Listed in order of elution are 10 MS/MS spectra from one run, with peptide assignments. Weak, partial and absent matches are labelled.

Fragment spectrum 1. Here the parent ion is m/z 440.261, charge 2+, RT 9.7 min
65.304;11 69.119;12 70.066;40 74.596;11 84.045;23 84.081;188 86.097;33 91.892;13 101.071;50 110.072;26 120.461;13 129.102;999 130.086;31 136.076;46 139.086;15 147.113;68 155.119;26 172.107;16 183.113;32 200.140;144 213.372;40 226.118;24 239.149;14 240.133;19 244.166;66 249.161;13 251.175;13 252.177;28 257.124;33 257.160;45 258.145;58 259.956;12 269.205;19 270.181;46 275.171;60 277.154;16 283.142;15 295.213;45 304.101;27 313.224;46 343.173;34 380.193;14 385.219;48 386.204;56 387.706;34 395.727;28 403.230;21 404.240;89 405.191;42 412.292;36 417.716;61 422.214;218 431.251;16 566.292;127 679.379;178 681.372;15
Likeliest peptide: AKLYQQK selected as M+1, secure, 99%
Intensity explained: 70% | Backbone bonds with an ion: 6 of 6 | Measured neutral mass: 878.507 Da (M+1 peak) | Stretches of unproven order: none
Assigned peaks: 84.05 Q-17 immonium, 84.08 K-17 immonium, 86.10 L/I immonium, 101.07 Q immonium, 129.10 y1-18, 130.09 y1-17, 136.08 Y immonium, 147.11 y1, 183.11 b2-17, 200.14 b2, 257.16 y2-18, 258.15 y2-17, 275.17 y2, 295.21 b3-18, 313.22 b3, 385.22 y3-18, 386.20 y3-17, 395.73 y6-17^2+, 403.23 y3, 404.24 y6^2+, 431.25 prec-17^2+, 566.29 y4, 679.38 y5

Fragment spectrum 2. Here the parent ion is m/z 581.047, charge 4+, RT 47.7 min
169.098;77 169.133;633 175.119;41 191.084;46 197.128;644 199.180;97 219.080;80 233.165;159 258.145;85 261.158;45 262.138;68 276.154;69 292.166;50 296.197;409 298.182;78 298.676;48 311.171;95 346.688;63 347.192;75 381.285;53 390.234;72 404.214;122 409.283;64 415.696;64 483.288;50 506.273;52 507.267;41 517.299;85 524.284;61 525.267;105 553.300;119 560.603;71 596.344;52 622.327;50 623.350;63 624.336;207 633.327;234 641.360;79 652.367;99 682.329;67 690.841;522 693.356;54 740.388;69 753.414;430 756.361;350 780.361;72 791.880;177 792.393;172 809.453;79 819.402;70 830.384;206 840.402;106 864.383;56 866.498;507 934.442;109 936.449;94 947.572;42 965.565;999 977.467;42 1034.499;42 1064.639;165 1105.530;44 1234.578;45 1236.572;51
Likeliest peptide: QGIKDVPAMN(deam)GTRYEAALGAEK selected as M+1, probable, 90%
Intensity explained: 28% | Backbone bonds with an ion: 9 of 21 | Measured neutral mass: 2320.159 Da (M+1 peak) | Stretches of unproven order: Q1-V6, G11-A17, E21-K22
Assigned peaks: 258.15 y2-18, 276.15 y2, 347.19 y3, 404.21 y4, 517.30 y5, 524.28 b5-18, 525.27 b5-17, 560.60 y16^3+, 623.35 b6-18, 624.34 b6-17, 633.33 y12^2+, 641.36 b6, 690.84 y13^2+, 756.36 y14^2+, 791.88 y15^2+, 809.45 b8, 840.40 y16^2+, 934.44 y9-17

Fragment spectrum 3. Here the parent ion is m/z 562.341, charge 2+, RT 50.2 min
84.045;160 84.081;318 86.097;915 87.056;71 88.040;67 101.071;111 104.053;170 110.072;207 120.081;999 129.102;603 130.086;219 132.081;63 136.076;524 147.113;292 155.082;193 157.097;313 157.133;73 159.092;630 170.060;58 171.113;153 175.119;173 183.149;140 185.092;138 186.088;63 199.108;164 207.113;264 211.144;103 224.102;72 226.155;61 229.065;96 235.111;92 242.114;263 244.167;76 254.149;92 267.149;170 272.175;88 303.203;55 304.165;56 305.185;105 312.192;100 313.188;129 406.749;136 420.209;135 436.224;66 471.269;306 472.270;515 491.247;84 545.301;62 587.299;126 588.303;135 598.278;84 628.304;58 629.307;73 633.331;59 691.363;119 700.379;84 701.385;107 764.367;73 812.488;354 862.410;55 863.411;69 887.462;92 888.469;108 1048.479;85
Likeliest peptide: TPLPVDVVGVK, uncertain, 50%
Measured neutral mass: 1122.667 Da
Assigned peaks: 84.08 K-17 immonium, 86.10 L/I immonium, 88.04 D immonium, 129.10 y1-18, 130.09 y1-17, 147.11 y1, 171.11 a2, 199.11 b2, 303.20 y3, 312.19 b3, 406.75 y8^2+, 812.49 y8

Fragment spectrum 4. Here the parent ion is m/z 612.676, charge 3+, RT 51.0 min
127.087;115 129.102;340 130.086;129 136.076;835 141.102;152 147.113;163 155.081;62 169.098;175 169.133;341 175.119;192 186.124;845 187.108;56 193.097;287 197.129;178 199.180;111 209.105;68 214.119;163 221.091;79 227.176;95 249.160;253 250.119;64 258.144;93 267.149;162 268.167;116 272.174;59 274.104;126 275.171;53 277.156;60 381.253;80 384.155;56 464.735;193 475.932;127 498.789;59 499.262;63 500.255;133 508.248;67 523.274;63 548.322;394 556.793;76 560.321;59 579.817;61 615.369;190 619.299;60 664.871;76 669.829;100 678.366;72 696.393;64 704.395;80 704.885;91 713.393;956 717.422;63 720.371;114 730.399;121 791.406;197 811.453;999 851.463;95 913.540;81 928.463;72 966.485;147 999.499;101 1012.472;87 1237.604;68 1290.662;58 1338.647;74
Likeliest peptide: NVPVPGLIISDDQGVRR selected as M+1, secure, 99%
Intensity explained: 37% | Backbone bonds with an ion: 8 of 16 | Measured neutral mass: 1835.006 Da (M+1 peak) | Stretches of unproven order: N1-V2, P3-V4, G6-L7, I9-D11, Q13-R16
Assigned peaks: 175.12 y1, 186.12 a2, 214.12 b2, 268.17 PGL internal, 381.25 PGLI internal, 523.27 y9^2+, 579.82 y10^2+, 615.37 y5, 664.87 y12^2+, 704.40 y13-18^2+, 704.89 y13-17^2+, 713.39 y13^2+, 730.40 y6, 811.45 y15^2+

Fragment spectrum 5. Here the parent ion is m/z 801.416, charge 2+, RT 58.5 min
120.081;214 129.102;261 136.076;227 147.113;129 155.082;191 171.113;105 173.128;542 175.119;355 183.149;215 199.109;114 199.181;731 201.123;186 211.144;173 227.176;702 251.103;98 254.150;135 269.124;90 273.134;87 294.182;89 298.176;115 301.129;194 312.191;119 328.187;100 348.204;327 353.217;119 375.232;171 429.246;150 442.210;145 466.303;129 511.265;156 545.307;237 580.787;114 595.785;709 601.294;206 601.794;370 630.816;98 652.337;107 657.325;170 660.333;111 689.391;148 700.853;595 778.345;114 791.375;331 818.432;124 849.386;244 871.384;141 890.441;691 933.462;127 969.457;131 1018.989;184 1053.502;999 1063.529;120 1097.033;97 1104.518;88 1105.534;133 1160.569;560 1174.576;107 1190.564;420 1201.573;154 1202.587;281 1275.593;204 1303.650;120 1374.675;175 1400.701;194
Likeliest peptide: SIPLHYVMDELQR selected as M+1, secure, 99%
Intensity explained: 42% | Backbone bonds with an ion: 9 of 12 | Measured neutral mass: 1600.817 Da (M+1 peak) | Stretches of unproven order: S1-I2, E10-Q12
Assigned peaks: 136.08 Y immonium, 173.13 a2, 175.12 y1, 201.12 b2, 298.18 b3, 348.20 PLH internal, 511.27 PLHY internal, 545.31 y4, 595.79 y9^2+, 660.33 y5, 700.85 y11^2+, 791.38 y6, 890.44 y7, 1053.50 y8, 1190.56 y9, 1303.65 y10, 1400.70 y11

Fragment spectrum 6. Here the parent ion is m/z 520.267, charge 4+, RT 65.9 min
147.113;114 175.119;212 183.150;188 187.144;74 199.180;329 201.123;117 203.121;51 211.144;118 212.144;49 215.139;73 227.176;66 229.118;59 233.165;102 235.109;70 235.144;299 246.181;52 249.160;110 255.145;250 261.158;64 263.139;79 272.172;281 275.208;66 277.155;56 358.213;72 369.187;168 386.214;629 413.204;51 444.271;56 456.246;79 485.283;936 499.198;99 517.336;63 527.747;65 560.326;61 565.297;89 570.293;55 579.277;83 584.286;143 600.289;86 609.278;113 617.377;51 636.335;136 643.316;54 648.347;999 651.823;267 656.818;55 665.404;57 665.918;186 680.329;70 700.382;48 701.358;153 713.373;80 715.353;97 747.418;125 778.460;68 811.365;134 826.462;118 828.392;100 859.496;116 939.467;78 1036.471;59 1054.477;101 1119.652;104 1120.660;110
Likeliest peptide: KSFSETMKDLYVYVNPR selected as M+1, secure, 99%
Intensity explained: 58% | Backbone bonds with an ion: 12 of 16 | Measured neutral mass: 2077.039 Da (M+1 peak) | Stretches of unproven order: K1-E5
Assigned peaks: 175.12 y1, 201.12 DL-28 internal, 229.12 DL internal, 235.11 SF internal, 235.14 YV-28 internal, 249.16 LY-28 internal, 255.15 y2-17, 263.14 YV internal, 272.17 y2, 277.16 LY internal, 369.19 y3-17, 386.21 y3, 485.28 y4, 527.75 b9^2+, 579.28 b5, 584.29 b10^2+, 648.35 y5, 656.82 b11-18^2+, 680.33 b6, 715.35 b12^2+, 747.42 y6, 811.37 b7, 939.47 b8, 1036.47 b9-18, 1054.48 b9

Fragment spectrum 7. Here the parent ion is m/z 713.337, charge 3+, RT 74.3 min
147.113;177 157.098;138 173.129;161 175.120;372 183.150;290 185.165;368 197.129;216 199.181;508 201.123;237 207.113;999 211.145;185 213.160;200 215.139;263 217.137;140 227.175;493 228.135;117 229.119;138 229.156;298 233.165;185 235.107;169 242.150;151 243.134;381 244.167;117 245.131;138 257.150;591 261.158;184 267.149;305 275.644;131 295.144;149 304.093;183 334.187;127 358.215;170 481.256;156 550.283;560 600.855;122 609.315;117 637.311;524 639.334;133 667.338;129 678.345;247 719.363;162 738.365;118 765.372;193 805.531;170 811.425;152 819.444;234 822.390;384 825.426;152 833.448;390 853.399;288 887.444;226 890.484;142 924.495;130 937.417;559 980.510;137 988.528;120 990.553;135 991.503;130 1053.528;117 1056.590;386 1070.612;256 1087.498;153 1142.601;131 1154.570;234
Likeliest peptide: SFPVHFWADLN(deam)GQSPMFR selected as M+1, probable, 90%
Intensity explained: 29% | Backbone bonds with an ion: 8 of 17 | Measured neutral mass: 2136.989 Da (M+1 peak) | Stretches of unproven order: S1-F2, P3-D9, P15-F17
Assigned peaks: 175.12 y1, 207.11 a2, 235.11 b2, 275.64 y4^2+, 334.19 PVH internal, 481.26 FPVH internal, 550.28 y4, 637.31 y5, 667.34 PVHFW internal, 765.37 y6, 822.39 y7, 937.42 y8, 1087.50 b9

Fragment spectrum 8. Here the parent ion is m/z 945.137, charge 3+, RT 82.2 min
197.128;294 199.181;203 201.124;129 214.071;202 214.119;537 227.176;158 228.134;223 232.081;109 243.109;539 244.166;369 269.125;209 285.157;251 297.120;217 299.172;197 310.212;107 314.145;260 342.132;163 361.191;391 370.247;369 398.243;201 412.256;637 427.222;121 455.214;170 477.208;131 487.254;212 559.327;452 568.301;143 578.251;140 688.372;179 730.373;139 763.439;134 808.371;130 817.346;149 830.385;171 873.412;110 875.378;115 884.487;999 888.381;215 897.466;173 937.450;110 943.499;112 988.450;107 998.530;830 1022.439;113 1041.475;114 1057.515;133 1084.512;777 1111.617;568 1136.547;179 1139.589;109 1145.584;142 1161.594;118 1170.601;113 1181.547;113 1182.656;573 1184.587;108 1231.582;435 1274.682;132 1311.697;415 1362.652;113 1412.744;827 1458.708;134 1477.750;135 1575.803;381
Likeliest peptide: VNFAPEDIIFDLNIFPVATGMDEHK selected as M+1, probable, 90%
Intensity explained: 16% | Backbone bonds with an ion: 7 of 24 | Measured neutral mass: 2832.389 Da (M+1 peak) | Stretches of unproven order: V1-N2, A4-L12, N13-I14, P16-V17, T19-K25
Assigned peaks: 214.12 b2, 361.19 b3, 817.35 y7, 888.38 y8, 1084.51 y10, 1231.58 y11, 1458.71 y13

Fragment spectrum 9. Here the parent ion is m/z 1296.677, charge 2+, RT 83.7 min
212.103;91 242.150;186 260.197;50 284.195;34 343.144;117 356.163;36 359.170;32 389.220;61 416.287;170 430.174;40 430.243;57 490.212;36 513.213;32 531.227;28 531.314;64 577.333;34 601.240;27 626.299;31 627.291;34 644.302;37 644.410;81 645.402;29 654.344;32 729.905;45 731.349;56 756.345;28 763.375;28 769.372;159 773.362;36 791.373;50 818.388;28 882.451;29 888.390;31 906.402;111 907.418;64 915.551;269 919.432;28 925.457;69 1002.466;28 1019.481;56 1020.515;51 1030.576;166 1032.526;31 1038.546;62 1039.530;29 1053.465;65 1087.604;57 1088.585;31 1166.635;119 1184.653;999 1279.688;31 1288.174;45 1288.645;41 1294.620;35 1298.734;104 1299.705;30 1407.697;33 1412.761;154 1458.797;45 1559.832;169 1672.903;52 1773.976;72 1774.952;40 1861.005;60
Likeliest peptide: LQFPNMSTLFDIPGN(deam)GTILDGVLK selected as M+1, probable, 90%
Intensity explained: 64% | Backbone bonds with an ion: 15 of 23 | Measured neutral mass: 2591.339 Da (M+1 peak) | Stretches of unproven order: L1-Q2, P4-M6, G16-L19, G21-V22, L23-K24
Assigned peaks: 212.10 PN internal, 242.15 b2, 260.20 y2, 343.14 PNM internal, 359.17 FPN internal, 389.22 b3, 416.29 y4, 430.17 PNMS internal, 490.21 FPNM internal, 531.23 PNMST internal, 531.31 y5, 731.35 b6, 818.39 b7, 915.55 y9, 919.43 b8, 1030.58 y10, 1032.53 b9, 1087.60 y11, 1166.64 y12-18, 1184.65 y12, 1294.62 b11, 1407.70 b12, 1412.76 y14, 1559.83 y15, 1672.90 y16, 1773.98 y17, 1861.01 y18

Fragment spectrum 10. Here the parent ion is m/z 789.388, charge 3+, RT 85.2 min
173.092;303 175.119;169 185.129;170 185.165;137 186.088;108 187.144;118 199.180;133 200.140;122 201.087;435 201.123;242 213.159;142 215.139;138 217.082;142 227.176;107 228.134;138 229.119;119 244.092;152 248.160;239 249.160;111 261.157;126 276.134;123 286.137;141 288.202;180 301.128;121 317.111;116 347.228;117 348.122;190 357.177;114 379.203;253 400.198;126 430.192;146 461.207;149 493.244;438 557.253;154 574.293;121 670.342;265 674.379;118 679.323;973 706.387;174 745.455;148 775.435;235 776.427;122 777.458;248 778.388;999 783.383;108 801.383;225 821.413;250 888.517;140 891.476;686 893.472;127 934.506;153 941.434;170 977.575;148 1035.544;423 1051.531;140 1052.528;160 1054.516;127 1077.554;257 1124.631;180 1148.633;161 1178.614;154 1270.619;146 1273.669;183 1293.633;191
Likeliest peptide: AEAGDLLMGTIDTWLVWNMTK selected as M+1, secure, 99%
Intensity explained: 59% | Backbone bonds with an ion: 12 of 20 | Measured neutral mass: 2365.142 Da (M+1 peak) | Stretches of unproven order: A1-E2, A3-L6, G9-I11, D12-T13, T20-K21
Assigned peaks: 173.09 a2, 185.17 LV-28 internal, 187.14 TI-28 internal, 199.18 LL-28 internal, 201.09 b2, 201.12 DL-28 internal, 213.16 LV internal, 215.14 TI internal, 217.08 DT internal, 227.18 LL internal, 229.12 DL internal, 244.09 AGD internal, 248.16 y2, 286.14 GDL internal, 301.13 WN internal, 357.18 AGDL internal, 379.20 y3, 400.20 VWN internal, 493.24 y4, 557.25 b6, 670.34 b7, 679.32 y5, 778.39 y6, 783.38 prec-17^3+, 801.38 b8, 891.48 y7, 941.43 b10-18, 1054.52 b11-18, 1077.55 y8, 1293.63 y10

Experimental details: Taxonomy: Maribacter sp. MAR_2009_72. Conditions of this sample: strain: MAR_2009_72 (DSM 29384); material: cells; medium: HaHa_100V with 0.3 g/L casamino acids; treatment: galactose; dose: 2 g/L; time: harvest at OD600 0.25. Protein cleavage by trypsin. Instrument: Q Exactive HF (fragmentation by HCD).